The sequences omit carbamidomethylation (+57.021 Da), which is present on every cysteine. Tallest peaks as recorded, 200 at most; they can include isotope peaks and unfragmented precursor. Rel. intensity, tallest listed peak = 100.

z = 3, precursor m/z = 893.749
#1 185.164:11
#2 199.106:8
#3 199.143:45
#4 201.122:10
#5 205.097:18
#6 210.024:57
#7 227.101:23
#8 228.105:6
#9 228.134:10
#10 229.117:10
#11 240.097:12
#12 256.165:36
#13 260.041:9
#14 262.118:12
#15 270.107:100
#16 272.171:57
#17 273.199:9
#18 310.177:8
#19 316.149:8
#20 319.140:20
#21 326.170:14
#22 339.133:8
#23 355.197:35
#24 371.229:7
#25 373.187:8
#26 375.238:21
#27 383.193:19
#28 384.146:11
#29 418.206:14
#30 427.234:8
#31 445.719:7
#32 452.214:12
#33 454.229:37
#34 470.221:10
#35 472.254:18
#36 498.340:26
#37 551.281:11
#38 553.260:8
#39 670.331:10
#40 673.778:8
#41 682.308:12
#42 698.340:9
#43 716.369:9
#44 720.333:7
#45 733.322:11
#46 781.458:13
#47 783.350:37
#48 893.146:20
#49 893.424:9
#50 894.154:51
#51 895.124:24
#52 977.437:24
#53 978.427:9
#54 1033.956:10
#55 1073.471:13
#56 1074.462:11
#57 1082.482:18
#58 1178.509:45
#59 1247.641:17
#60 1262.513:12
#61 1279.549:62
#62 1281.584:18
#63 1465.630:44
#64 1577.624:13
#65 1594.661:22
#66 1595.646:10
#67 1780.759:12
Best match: VVGFNPGDISVEWTSNGHTEENYK (99%)
PTMs: none; Matched intensity: 45%; Bonds covered: 12 of 23; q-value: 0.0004; Observed mass: 2678.225 Da; Order taken from the database: F4-I9, S10-V11, S15-N16, G17-H18, E21-N22, Y23-K24
Annotation: [(270.107, "int PGD"), (1279.549, "y(11)"), (1178.509, "y(10)"), (199.143, "b(2)"), (1465.630, "y(12)"), (783.350, "y(6)"), (256.165, "b(3)"), (977.437, "y(8)"), (1594.661, "y(13)"), (319.140, "int GFN"), (383.193, "int PGDI"), (1281.584, "y(23)-18^2"), (418.206, "int VGFN"), (1073.471, "y(9)-18"), (1577.624, "y(13)-17"), (1780.759, "y(15)"), (1262.513, "y(11)-17"), (682.308, "y(5)"), (733.322, "y(12)^2"), (470.221, "int PGDIS"), (553.260, "y(4)"), (310.177, "y(2)"), (316.149, "int DIS")]

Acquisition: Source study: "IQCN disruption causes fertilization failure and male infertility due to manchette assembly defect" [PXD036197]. The sample derives from Mus musculus. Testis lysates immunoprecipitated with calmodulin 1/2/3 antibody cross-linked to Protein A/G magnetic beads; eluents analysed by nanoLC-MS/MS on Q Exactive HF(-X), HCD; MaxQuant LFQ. Conditions of this sample: strain: C57BL/6J; material: testis; time: 8 weeks of age; extract: calmodulin immunoprecipitation eluate. The enzyme used for digestion was trypsin. MS/MS acquired on Q Exactive HF. Charge deconvolution was applied to those fragments whose charge was readable.